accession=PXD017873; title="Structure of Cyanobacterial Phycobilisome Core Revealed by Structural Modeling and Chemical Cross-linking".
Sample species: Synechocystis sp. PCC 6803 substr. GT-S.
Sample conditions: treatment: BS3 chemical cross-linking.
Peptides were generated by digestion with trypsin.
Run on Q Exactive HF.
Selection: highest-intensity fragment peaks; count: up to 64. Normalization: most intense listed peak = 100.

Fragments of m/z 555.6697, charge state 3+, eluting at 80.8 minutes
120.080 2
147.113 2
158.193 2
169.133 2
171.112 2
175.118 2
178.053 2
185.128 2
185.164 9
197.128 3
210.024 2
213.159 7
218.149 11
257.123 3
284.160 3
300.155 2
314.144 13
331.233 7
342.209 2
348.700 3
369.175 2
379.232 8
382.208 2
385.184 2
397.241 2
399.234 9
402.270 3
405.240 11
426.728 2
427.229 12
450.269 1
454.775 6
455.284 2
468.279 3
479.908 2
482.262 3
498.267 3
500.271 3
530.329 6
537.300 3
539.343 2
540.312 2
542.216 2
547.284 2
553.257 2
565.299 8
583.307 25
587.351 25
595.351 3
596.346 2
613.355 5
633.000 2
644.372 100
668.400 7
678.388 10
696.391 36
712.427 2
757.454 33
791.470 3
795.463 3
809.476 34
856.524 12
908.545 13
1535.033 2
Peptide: PVSLADLIVLGGGAAIAK [confident, 99%]
Modified residues: none; Elemental formula: C76H133N19O22; Monoisotopic mass: 1663.9873 Da; Precursor mass error: +0.0 ppm; Bonds covered: 15 of 17; Protein: Catalase-peroxidase (katG, P73911); Location: 550-567; Taxon: Synechocystis sp.; Precursor neutral mass: 1663.987 Da; Residues whose order the peaks leave open: P1-V2, G13-A14
Fragment annotation:
ion	m/z
y1	147.113
a2	169.133
internal LG	171.112
internal LA	185.128
internal IV-CO	185.164
b2	197.128
internal IV	213.159
y2	218.149
internal GGAA	257.123
b3	284.160
internal LAD	300.155
y3	331.233
y9(2+)	379.232
b4	397.241
y4	402.270
b5-H2O	450.269
b5	468.279
y6	530.329
b6-H2O	565.299
b6	583.307
y7	587.351
y8	644.372
a7	668.400
b7-H2O	678.388
b7	696.391
y9	757.454
b8-H2O	791.470
b8	809.476
y10	856.524
b9	908.545